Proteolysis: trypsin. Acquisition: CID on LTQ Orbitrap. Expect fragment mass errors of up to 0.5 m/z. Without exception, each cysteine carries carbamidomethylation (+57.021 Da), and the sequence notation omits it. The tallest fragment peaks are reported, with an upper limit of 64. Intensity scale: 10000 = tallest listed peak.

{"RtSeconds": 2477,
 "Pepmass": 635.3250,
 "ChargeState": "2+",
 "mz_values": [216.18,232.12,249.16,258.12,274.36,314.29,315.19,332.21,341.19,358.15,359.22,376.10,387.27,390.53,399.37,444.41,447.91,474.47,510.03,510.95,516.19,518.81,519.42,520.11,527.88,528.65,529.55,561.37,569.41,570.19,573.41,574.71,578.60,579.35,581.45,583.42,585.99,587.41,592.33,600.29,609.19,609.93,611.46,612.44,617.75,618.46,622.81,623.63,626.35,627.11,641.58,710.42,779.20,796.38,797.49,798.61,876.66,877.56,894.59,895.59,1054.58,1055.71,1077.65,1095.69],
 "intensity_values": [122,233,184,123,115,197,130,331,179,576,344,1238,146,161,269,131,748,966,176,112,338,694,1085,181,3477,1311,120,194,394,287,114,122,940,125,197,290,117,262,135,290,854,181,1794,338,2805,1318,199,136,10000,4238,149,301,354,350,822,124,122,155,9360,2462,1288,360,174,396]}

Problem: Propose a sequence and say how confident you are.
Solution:
* NTCPSVHSIVR (99%)

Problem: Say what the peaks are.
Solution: b3-18 358.15 | b3 376.10 | y7^2+ 399.37 | y8^2+ 447.91 | y4 474.47 | y9-18^2+ 518.81 | y9^2+ 527.88 | y10-18^2+ 569.41 | y10^2+ 578.60 | y5 611.46 | y5 iso1 612.44 | prec-18^2+ 626.35 | y6 710.42 | b7 796.38 | y7 797.49 | y7 iso1 798.61 | y8 894.59 | y8 iso1 895.59 | y9 1054.58 | y9 iso1 1055.71 | b10 1095.69

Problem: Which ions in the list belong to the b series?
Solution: b3, b7 and b10.

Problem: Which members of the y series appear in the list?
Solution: y4, y5, y6, y7, y8, y9 and y10.